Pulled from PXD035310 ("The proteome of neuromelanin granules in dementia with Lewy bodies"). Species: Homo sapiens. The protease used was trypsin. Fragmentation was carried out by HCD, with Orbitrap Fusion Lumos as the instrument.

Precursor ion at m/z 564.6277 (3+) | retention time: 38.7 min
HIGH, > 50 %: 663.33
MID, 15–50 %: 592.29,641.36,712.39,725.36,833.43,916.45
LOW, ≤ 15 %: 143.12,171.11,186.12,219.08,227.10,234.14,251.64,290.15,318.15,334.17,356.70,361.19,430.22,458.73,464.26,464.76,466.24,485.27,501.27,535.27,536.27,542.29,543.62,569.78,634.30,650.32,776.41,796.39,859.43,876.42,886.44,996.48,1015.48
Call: (+57.02)-KADIGVAM(+15.99)GIAGSDVSK
Assignment confidence: moderate
Next best: K(+57.02)ADIGVAM(+15.99)GIAGSDVSK (very low)
The fragments leave the site open.
Fragment assignments, assuming the first:
internal-IG-CO	143.12
internal-IG	171.11
b1	186.12
internal-AM(+15.99)	219.08
y2	234.14
internal-VAM(+15.99)	318.15
b7++	356.70
b8++	430.22
b9++	458.73
b4	485.27
y5	535.27
b5	542.29
y6	592.29
b6	641.36
y7	663.33
b7	712.39
y8	776.41
y9	833.43
b8	859.43
b9	916.45